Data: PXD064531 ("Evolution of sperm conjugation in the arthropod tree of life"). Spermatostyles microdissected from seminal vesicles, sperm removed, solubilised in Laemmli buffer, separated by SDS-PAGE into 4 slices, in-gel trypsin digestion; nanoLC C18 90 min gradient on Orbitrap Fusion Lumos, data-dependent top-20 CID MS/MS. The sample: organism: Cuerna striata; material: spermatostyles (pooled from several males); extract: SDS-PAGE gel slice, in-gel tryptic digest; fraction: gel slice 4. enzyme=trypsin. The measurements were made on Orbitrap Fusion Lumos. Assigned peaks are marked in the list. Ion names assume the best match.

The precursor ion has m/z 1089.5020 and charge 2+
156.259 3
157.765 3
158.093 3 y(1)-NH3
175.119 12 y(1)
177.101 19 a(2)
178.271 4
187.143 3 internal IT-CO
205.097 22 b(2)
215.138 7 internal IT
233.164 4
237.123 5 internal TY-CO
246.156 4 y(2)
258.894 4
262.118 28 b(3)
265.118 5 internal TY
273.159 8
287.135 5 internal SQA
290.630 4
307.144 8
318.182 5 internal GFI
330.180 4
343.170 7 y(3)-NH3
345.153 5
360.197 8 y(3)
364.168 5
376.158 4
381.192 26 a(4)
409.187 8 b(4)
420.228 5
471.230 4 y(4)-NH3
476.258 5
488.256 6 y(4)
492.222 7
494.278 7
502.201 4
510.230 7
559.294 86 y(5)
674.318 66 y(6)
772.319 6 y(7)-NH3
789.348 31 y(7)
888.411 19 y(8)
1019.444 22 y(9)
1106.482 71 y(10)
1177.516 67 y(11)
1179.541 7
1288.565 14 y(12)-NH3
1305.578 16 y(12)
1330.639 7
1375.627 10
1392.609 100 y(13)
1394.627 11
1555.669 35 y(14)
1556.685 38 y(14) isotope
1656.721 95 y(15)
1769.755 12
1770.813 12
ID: GFGFITYSQASMVDDAQNAR (confidence 99%)
Mods: none
Chemical formula: C94H140N26O32S
Theoretical neutral mass: 2176.9848 Da
Precursor error: +2.1 ppm
Bonds covered: 18 of 19
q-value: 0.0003
Observed mass: 2176.989 Da
Order not fixed by the main ion series: G1-F2